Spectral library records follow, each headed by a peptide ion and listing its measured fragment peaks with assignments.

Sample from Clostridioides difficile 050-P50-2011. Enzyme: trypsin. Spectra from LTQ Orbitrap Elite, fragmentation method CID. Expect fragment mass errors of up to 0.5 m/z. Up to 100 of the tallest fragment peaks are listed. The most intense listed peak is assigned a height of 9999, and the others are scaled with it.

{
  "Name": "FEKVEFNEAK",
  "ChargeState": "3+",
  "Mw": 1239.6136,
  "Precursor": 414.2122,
  "peaks": [[120.05, 1254, "F immonium"], [129.15, 685], [147.11, 457, "y1+"], [186.03, 698], [200.14, 482, "y2-H2O+"], [201.10, 510, "y2-NH3+"], [218.11, 3454, "y2+"], [238.78, 679], [244.28, 527], [249.11, 2414, "a2+"], [265.16, 427], [271.90, 550], [277.11, 1529, "b2+"], [278.12, 468], [293.09, 512], [294.27, 1188], [295.19, 470], [303.40, 760], [304.56, 718], [308.20, 444], [317.24, 805, "b5++"], [323.16, 663], [325.21, 538], [326.99, 684], [328.07, 4733], [328.93, 2561], [338.22, 546], [347.21, 914, "y3+"], [353.09, 832], [354.20, 1249], [355.27, 987], [358.37, 491], [363.50, 1212], [367.49, 590], [368.34, 695], [369.32, 530], [371.13, 453], [376.53, 1727], [377.40, 944], [378.34, 608], [380.33, 667], [383.92, 901], [385.00, 1200], [386.48, 579], [387.84, 478], [389.10, 435], [390.99, 1711, "b6++"], [391.90, 2290], [392.97, 653], [393.91, 464], [395.34, 2798], [396.30, 6523], [397.25, 3247], [398.25, 1474], [399.44, 901], [400.31, 626], [401.64, 1639], [402.68, 2263], [404.94, 6640], [405.86, 2318], [407.23, 825], [408.10, 462], [439.44, 737], [447.96, 450], [451.18, 428], [461.22, 2492, "y4+"], [462.30, 685, "y4+ iso1"], [472.17, 1072], [473.46, 1384], [474.41, 1988], [482.94, 9457, "y8++"], [483.83, 994], [486.32, 561], [489.43, 1199], [490.44, 704], [498.47, 1411], [503.52, 1339], [504.31, 1975, "b4+"], [505.34, 443, "b4+ iso1"], [508.16, 434], [512.38, 2517, "b8++"], [514.83, 481], [516.18, 1174], [529.57, 799], [535.34, 1103], [538.51, 5590], [539.27, 1333], [547.52, 9999, "y9++"], [548.34, 1084], [601.48, 465], [608.30, 2344, "y5+"], [609.36, 713, "y5+ iso1"], [633.34, 1417, "b5+"], [634.42, 553, "b5+ iso1"], [642.34, 460], [715.54, 460], [722.36, 590], [737.46, 645], [747.48, 557], [836.56, 626]]
}
Certainty: 0.99

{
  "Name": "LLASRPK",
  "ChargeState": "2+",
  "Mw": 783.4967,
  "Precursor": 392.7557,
  "peaks": [[129.18, 109], [166.08, 109], [199.15, 3296, "a2+"], [200.14, 342], [201.25, 121], [223.47, 105], [224.27, 197], [226.52, 150], [227.14, 2098, "b2+ or y2-NH3+"], [228.27, 167], [244.23, 208, "y2+"], [249.14, 212], [256.25, 116], [261.18, 109], [264.10, 121], [265.09, 222], [279.33, 676], [280.10, 342], [286.05, 127], [288.13, 126], [288.99, 120], [292.21, 300], [293.26, 130], [296.91, 169], [298.23, 553, "b3+"], [300.55, 154], [303.23, 127], [305.16, 112], [307.61, 209], [315.24, 105], [317.20, 235], [319.37, 113], [320.32, 121], [321.16, 145], [324.25, 222], [327.09, 171], [328.16, 205], [331.33, 195], [332.25, 271], [333.21, 183], [334.09, 127], [335.40, 349], [336.17, 857, "y6++"], [336.88, 493], [340.28, 157], [343.99, 159], [345.00, 133], [346.20, 327], [347.19, 267], [348.15, 324], [349.20, 410], [350.11, 153], [351.27, 112], [356.05, 320], [357.12, 382], [358.22, 414], [359.30, 288], [360.39, 176], [361.35, 102], [363.03, 1479], [364.18, 781], [365.26, 542], [366.58, 450], [367.25, 202, "b4-H2O+"], [368.60, 173], [369.48, 238], [370.41, 551], [371.17, 128], [372.04, 225], [372.64, 145], [374.22, 2298], [375.25, 3720], [376.19, 1673], [377.47, 339], [378.42, 365], [380.43, 427], [381.49, 496], [382.44, 113], [383.53, 2499, "precursor-H2O++"], [384.34, 2524], [385.20, 252], [475.13, 324], [481.82, 155], [487.32, 1532, "y4+"], [488.32, 340, "y4+ iso1"], [490.05, 222], [515.55, 112], [532.62, 348], [540.35, 178], [541.47, 412], [542.44, 149], [558.33, 9999, "y5+"], [559.40, 2744, "y5+ iso1"], [583.40, 142], [656.42, 237], [657.42, 100], [671.46, 756, "y6+"], [672.49, 179, "y6+ iso1"]]
}
Certainty: 0.95

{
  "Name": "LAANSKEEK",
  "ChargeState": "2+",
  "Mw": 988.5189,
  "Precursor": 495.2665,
  "peaks": [[157.22, 498, "a2+"], [185.20, 635, "b2+"], [256.19, 204, "b3+"], [258.21, 1250, "y2-H2O+ or y4-H2O++"], [276.17, 1046, "y2+"], [325.24, 182], [359.22, 189], [368.04, 320], [370.28, 207, "b4+"], [376.37, 224], [387.25, 385, "y3-H2O+"], [395.08, 280], [403.37, 3127, "y7++"], [404.26, 279], [405.04, 289], [406.17, 186], [421.39, 345], [422.32, 416], [425.21, 182], [427.48, 249], [429.48, 363], [430.23, 531], [432.15, 223], [433.21, 310], [434.40, 251], [436.31, 326], [437.39, 224], [438.93, 3767, "y8++"], [439.99, 233], [442.50, 253], [443.56, 314], [445.99, 262], [448.35, 253], [449.26, 726], [450.18, 1066], [451.19, 654], [452.31, 680], [453.25, 298], [454.38, 396], [455.54, 485], [456.70, 176], [457.68, 245], [458.88, 500], [459.62, 178], [460.57, 1002], [461.40, 1128], [462.52, 579], [463.90, 1094], [464.97, 745], [466.24, 1926], [467.21, 1456], [468.30, 1131], [469.45, 2136], [470.28, 1525], [471.24, 817], [471.96, 2385], [472.88, 3044], [474.01, 1094], [475.03, 1048], [476.22, 1433], [477.39, 7070], [478.33, 9999], [479.39, 2707], [480.35, 1601], [481.16, 1837], [482.21, 1478], [483.29, 6899], [484.16, 3430], [485.53, 3342], [486.49, 8056, "precursor-H2O++"], [487.41, 2461], [488.48, 245], [489.37, 399], [533.38, 228, "y4+"], [548.35, 358], [585.47, 371, "b6+"], [620.39, 572, "y5+"], [621.37, 393], [624.57, 177], [631.29, 240], [635.10, 180], [660.57, 215], [683.56, 198], [696.47, 498], [697.48, 319], [714.37, 2477, "b7+"], [715.42, 904, "b7+ iso1"], [716.43, 189], [734.45, 954, "y6+"], [735.39, 326, "y6+ iso1"], [787.47, 335, "y7-H2O+"], [788.42, 767, "y7-NH3+"], [789.37, 225, "y7-NH3+ iso1"], [805.42, 2715, "y7+"], [806.53, 912, "y7+ iso1"], [843.42, 581, "b8+"], [844.48, 330, "b8+ iso1"], [861.48, 181], [876.41, 237, "y8+"], [877.51, 212]]
}
Certainty: 0.99

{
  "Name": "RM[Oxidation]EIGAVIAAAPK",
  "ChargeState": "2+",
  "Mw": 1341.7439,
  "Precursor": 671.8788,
  "peaks": [[226.16, 101], [244.11, 571, "y2+"], [315.25, 114, "y3+"], [387.38, 125], [443.88, 358, "b8++"], [447.24, 179], [457.22, 133], [479.45, 500, "b9++"], [514.90, 154], [550.53, 143], [570.59, 106], [610.84, 168], [626.64, 295], [627.45, 104], [631.59, 264], [640.08, 9999], [640.84, 297], [643.18, 115], [653.55, 174], [654.40, 271], [656.71, 112], [659.80, 128], [662.17, 126], [663.23, 572], [663.87, 116], [773.41, 377, "b7+"], [774.45, 153, "b7+ iso1"], [886.63, 132], [910.58, 111], [957.59, 110], [1028.55, 224, "b10+"], [1029.56, 140, "b10+ iso1"], [1035.60, 696], [1036.69, 376], [1099.60, 1528, "b11+"], [1100.58, 787, "b11+ iso1"]]
}
Certainty: 0.99

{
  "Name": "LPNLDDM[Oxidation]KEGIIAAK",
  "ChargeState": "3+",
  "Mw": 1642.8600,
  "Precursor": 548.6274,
  "peaks": [[183.17, 174], [211.16, 219, "b2+"], [269.21, 737], [289.22, 205, "y3+"], [308.34, 224], [325.21, 201, "b3+"], [378.32, 212], [402.28, 469, "y4+"], [415.28, 191], [438.28, 215, "b4+"], [440.37, 575], [456.74, 323], [457.44, 216], [459.25, 209], [465.32, 173], [467.34, 191], [469.51, 206], [470.68, 239], [472.09, 203], [473.10, 178], [478.40, 221], [480.06, 183], [484.15, 1400], [485.36, 817], [488.98, 5307, "y9++"], [489.87, 1327], [498.12, 321], [499.95, 258], [503.43, 280], [504.41, 341], [505.34, 793], [506.39, 227], [511.11, 9999, "y14+++"], [511.74, 1203], [512.37, 242], [513.36, 230], [514.42, 399], [515.40, 348], [518.55, 205], [520.84, 455], [522.05, 364], [526.58, 443], [527.63, 2276], [530.31, 1031], [531.29, 1106], [532.43, 383], [533.43, 381], [534.55, 361], [535.58, 181], [536.64, 986, "b9++"], [537.55, 319], [539.37, 3349], [540.27, 522], [555.30, 275], [556.25, 197], [572.44, 739, "y6+"], [601.08, 223], [603.91, 811, "y11++"], [604.93, 185], [613.40, 184], [614.48, 178], [619.42, 179], [621.27, 252], [626.03, 207], [631.77, 183], [648.11, 168], [650.52, 191], [654.66, 209], [657.59, 188], [660.54, 716], [661.50, 235], [663.59, 213], [664.52, 281], [665.60, 245], [668.34, 1876, "b6+"], [669.37, 550, "b6+ iso1"], [670.43, 213], [685.38, 349], [686.10, 213], [690.38, 265], [692.97, 397], [700.65, 198], [701.47, 710, "y7+"], [702.39, 244, "y7+ iso1"], [708.49, 313], [709.64, 313], [717.38, 1852, "y13++"], [717.98, 2226], [721.34, 258], [734.20, 338], [744.41, 1380], [749.65, 313], [756.78, 194], [757.64, 244], [758.53, 288], [759.39, 184], [760.37, 248], [766.13, 3530, "y14++"], [766.89, 779], [801.43, 639]]
}
Certainty: 0.99